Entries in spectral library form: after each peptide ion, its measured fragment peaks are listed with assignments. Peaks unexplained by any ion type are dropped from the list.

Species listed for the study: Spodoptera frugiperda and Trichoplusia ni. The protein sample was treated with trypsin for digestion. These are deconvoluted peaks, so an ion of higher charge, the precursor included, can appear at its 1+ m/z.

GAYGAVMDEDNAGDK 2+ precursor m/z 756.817
129.066 4 b2
129.102 9 y1-H2O
130.086 4 y1-NH3
136.076 100 imm. Y
147.113 11 y1
228.134 6 internal GAV
262.139 4 y2
292.130 29 b3
319.162 14 y3
321.156 4 a4
349.151 10 b4
390.198 16 y4
504.242 18 y5
619.269 9 y6
Confidence in the match: confident, 99%